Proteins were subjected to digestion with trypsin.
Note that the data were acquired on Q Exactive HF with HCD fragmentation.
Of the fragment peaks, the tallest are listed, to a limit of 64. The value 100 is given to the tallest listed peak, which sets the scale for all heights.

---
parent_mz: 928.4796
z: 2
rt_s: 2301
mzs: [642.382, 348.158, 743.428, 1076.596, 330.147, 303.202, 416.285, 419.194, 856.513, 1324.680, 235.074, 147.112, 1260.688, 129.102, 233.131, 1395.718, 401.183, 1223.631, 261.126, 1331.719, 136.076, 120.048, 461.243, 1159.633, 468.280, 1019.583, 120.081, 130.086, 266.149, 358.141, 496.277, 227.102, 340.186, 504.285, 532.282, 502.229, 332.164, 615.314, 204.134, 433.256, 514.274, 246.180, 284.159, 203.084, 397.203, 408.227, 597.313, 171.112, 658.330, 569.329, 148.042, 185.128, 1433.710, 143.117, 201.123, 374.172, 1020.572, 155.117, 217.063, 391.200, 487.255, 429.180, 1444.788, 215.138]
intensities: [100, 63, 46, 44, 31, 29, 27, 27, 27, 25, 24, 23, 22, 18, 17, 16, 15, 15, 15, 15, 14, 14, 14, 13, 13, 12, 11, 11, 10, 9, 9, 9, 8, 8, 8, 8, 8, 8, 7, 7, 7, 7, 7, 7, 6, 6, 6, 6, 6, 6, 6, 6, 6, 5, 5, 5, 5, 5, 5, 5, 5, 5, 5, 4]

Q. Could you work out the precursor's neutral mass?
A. 1854.945 Da [(m/z − 1.00728) × 2].

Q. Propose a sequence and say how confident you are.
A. ISM(+15.99)LATM(+15.99)GYITPELVGK
Confidence in the match: 99%

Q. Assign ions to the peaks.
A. 129.102 [y1-H2O+] | 130.086 [y1-NH3+] | 136.076 [imm. Y] | 147.112 [y1+] | 185.128 [int. LA] | 201.123 [b2+] | 204.134 [y2+] | 215.138 [int. IT] | 217.063 [int. SM(+15.99)-H2O] | 227.102 [int. PE] | 233.131 [int. M(+15.99)L-CO] | 235.074 [int. SM(+15.99)] | 261.126 [int. M(+15.99)L] | 284.159 [b3-CH4SO+] | 303.202 [y3+] | 330.147 [b3-H2O+] | 332.164 [int. M(+15.99)LA] | 340.186 [int. PEL] | 348.158 [b3+] | 416.285 [y4+] | 419.194 [int. SM(+15.99)LA] | 461.243 [b4+] | 468.280 [b5-CH4SO+] | 496.277 [int. PELVG] | 504.285 [a5+] | 532.282 [b5+] | 569.329 [b6-CH4SO+] | 615.314 [b6-H2O+] | 642.382 [y6+] | 743.428 [y7+] | 856.513 [y8+] | 1019.583 [y9+] | 1076.596 [y10+] | 1159.633 [y11-CH4SO+] | 1223.631 [y11+] | 1260.688 [y12-CH4SO+] | 1324.680 [y12+] | 1331.719 [y13-CH4SO+] | 1395.718 [y13+]

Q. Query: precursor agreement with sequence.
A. The mass error is -1.3 ppm, as the calculated m/z is 928.4808.